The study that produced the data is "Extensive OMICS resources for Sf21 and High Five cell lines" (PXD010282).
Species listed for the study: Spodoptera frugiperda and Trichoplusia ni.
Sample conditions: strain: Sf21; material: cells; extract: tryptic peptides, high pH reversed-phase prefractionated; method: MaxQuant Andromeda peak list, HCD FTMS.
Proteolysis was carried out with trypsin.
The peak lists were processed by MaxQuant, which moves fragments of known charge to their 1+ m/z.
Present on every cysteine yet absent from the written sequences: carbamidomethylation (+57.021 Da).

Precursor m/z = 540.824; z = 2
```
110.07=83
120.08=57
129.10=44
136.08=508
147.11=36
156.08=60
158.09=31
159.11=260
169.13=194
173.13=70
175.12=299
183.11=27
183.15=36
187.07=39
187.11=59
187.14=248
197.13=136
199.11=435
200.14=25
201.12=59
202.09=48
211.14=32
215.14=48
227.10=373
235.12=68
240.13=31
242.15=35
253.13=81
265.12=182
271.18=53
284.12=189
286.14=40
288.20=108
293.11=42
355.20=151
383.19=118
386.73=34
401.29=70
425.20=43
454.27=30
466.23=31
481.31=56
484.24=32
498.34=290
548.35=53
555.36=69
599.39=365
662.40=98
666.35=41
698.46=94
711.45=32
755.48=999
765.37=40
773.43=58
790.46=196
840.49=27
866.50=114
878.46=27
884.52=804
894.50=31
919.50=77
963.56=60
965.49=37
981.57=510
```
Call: VPEGVTPILR - 99%
Modifications: none
Elemental formula: C49H85N13O14
Theoretical neutral mass: 1079.6339 Da
Cleavages seen: 9 of 9
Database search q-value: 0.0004
Precursor neutral mass: 1079.633 Da
Residues whose order the peaks leave open: none
Fragment matches: [(175.12, "y1"), (288.20, "y2"), (401.29, "y3"), (498.34, "y4"), (599.39, "y5"), (698.46, "y6"), (755.48, "y7"), (884.52, "y8"), (981.57, "y9"), (197.13, "b2"), (383.19, "b4"), (158.09, "y1-NH3"), (271.18, "y2-NH3"), (481.31, "y4-NH3"), (963.56, "y9-H2O"), (169.13, "a2"), (355.20, "a4"), (173.13, "internal-VT-CO"), (183.11, "internal-VT-H2O"), (183.15, "internal-PI-CO"), (187.07, "internal-EG"), (199.11, "internal-TP"), (201.12, "internal-VT"), (211.14, "internal-PI"), (227.10, "internal-PE"), (284.12, "internal-PEG"), (286.14, "internal-EGV"), (484.24, "internal-PEGVT")]